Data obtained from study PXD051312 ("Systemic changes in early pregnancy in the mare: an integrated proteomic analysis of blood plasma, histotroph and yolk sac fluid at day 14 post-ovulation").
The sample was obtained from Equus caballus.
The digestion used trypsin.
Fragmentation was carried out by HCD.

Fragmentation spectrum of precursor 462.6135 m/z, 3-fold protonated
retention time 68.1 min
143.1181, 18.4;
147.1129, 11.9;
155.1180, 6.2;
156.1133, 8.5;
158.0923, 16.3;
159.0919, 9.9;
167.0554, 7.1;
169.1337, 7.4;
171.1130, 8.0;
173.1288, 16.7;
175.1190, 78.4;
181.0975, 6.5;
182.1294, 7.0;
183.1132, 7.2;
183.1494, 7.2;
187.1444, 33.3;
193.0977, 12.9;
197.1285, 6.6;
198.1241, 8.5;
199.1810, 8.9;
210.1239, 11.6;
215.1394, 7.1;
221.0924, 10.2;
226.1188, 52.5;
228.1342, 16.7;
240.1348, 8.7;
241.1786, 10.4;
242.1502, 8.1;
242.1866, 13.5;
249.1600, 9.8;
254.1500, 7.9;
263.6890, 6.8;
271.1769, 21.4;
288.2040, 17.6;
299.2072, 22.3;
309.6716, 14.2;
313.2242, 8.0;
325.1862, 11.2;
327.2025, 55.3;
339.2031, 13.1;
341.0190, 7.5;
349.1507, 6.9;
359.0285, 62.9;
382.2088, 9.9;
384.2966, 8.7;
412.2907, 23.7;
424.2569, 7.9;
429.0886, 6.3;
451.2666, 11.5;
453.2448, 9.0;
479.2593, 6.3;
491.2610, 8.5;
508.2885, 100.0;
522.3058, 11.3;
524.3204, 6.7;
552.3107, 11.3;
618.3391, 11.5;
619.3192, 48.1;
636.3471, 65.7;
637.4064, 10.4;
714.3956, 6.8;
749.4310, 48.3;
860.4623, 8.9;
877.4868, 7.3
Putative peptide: IKAVPQLQGYLR
Est. probability: 99%
Other possibilities: none
Modifications: none
Order not shown by the fragments: I1-K2
Explained peaks:
- AV-CO internal, 143.1181
- y1-NH3, 158.0923
- VP-CO internal, 169.1337
- AV internal, 171.1130
- y1, 175.1190
- GY-CO internal, 193.0977
- VP internal, 197.1285
- PQ-CO internal, 198.1241
- GY internal, 221.0924
- PQ internal, 226.1188
- QL internal, 242.1502
- b2, 242.1866
- y2-NH3, 271.1769
- y2, 288.2040
- KAV internal, 299.2072
- b3, 313.2242
- VPQ internal, 325.1862
- PQL internal, 339.2031
- QGY internal, 349.1507
- a4, 384.2966
- b4, 412.2907
- y3, 451.2666
- y8-NH3 2+, 479.2593
- y4-NH3, 491.2610
- y4, 508.2885
- y5-NH3, 619.3192
- y5, 636.3471
- b6, 637.4064
- y6, 749.4310
- y7-NH3, 860.4623
- y7, 877.4868